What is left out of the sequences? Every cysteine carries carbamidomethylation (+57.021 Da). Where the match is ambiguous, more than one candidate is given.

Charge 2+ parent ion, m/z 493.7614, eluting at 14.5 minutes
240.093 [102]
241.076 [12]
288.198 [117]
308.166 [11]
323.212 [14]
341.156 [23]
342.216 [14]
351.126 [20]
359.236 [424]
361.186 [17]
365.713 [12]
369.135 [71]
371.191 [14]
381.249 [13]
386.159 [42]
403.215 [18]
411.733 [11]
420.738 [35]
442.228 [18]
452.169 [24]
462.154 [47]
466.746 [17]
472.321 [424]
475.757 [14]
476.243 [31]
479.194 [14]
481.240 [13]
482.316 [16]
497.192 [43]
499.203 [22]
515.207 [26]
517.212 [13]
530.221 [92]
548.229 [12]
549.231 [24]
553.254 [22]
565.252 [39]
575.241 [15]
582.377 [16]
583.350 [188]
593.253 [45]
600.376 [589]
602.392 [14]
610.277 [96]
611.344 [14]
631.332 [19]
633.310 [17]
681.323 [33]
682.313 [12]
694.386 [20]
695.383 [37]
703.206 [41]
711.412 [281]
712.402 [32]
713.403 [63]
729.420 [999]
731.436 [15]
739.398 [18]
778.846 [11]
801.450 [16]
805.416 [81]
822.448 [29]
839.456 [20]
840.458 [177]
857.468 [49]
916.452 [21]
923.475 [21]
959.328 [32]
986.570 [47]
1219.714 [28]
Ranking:
1. EQEQLALR - 99%
Mods: none | Elemental formula: C41H71N13O15 | Error: -11.2 ppm | Bonds covered: 6 of 7 | Observed mass: 985.508 Da
Peak labels: 240.093 b2-H2O, 241.076 b2-NH3, 288.198 y2, 342.216 y3-NH3, 359.236 y3, 369.135 b3-H2O, 371.191 int. EQL, 420.738 y7-NH3²⁺, 442.228 int. EQLA, 472.321 y4, 497.192 b4-H2O, 515.207 b4, 583.350 y5-NH3, 600.376 y5, 610.277 b5-H2O, 681.323 b6-H2O, 682.313 b6-NH3, 711.412 y6-H2O, 712.402 y6-NH3, 729.420 y6, 839.456 y7-H2O, 840.458 y7-NH3, 857.468 y7

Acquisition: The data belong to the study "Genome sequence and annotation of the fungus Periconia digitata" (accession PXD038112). The biological source of the sample is Periconia digitata. Experimental condition: strain: Y3 (CNCM I-4278); material: mycelium. Digestion protease: trypsin. The experiment used timsTOF Pro as its mass spectrometer.